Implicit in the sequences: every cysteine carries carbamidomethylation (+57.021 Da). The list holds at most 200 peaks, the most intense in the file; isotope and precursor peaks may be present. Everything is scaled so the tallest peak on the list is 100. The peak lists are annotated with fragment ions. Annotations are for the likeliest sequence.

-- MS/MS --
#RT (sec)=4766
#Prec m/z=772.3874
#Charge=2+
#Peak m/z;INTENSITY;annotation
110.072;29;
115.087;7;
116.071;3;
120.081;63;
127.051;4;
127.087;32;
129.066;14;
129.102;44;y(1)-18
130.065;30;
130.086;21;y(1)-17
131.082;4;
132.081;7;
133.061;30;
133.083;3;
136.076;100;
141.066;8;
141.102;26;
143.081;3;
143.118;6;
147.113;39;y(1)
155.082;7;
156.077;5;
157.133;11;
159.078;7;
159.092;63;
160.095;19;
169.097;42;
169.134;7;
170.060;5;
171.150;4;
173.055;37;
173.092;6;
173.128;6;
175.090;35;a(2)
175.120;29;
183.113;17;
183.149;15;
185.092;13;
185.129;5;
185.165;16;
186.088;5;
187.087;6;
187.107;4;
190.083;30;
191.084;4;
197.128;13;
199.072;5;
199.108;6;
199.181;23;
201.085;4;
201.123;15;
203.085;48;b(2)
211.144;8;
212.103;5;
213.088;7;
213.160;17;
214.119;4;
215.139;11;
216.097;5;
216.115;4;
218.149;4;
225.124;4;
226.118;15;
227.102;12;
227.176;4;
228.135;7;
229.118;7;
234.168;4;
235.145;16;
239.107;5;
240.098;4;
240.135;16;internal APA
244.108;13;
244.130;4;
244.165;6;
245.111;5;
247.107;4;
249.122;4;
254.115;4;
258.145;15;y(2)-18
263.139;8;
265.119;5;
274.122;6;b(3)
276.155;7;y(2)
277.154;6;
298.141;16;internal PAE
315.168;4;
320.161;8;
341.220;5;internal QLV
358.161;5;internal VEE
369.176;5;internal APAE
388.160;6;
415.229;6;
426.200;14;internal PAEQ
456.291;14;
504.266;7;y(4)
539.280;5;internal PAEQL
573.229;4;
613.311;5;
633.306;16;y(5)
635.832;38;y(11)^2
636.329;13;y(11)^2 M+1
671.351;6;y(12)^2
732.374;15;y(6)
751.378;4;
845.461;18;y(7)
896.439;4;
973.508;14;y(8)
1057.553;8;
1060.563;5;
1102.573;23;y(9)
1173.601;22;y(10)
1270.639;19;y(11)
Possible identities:
1) AMAPAEQLVEEVEK (secure, 99%)
Modifications: none; Error: +0.2 ppm; Matched intensity: 31%; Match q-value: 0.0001; Protein: Clathrin heavy chain (PANT1444_LOCUS15705, A0A7S0HVD5); Protein positions: 157-170; Taxon: Phaeocystis antarctica

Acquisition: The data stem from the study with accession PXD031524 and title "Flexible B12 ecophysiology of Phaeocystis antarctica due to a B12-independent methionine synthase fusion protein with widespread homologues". In terms of species, the sample is from Phaeocystis antarctica. Digest: trypsin. Acquired on Q Exactive.